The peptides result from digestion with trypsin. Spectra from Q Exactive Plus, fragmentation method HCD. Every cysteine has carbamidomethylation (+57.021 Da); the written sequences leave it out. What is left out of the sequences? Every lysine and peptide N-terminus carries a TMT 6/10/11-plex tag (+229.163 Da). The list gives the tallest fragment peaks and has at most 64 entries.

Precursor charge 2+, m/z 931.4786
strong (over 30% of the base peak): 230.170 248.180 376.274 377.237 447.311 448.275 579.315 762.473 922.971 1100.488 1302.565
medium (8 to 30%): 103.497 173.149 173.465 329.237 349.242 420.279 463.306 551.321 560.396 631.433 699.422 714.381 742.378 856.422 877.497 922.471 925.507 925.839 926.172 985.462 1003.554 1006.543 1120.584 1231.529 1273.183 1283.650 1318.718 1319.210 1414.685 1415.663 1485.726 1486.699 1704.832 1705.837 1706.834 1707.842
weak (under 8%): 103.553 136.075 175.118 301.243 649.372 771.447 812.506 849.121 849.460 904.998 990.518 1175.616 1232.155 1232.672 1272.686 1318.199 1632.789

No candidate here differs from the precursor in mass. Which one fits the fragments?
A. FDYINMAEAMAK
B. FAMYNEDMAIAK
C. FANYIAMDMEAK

FAMYNEDMAIAK, labeled B. The matched b and y ions number 7 for A, 22 for B and 8 for C.

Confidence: 99%
Peak assignments:
imm(Y)	136.08
whole tag	230.17
a(1)	349.24
y(1)	376.27
b(1)	377.24
a(2)	420.28
y(2)	447.31
b(2)	448.28
a(3)	551.32
y(3)	560.40
b(3)	579.32
y(4)	631.43
a(4)	714.38
b(4)	742.38
y(5)	762.47
b(5)	856.42
y(6)	877.50
precursor-18(2+)	922.47
precursor-17(2+)	922.97
b(6)	985.46
y(7)	1006.54
b(7)	1100.49
y(8)	1120.58
b(8)	1231.53
y(9)	1283.65
b(9)	1302.57
y(10)	1414.69
b(10)	1415.66
y(11)	1485.73
b(11)	1486.70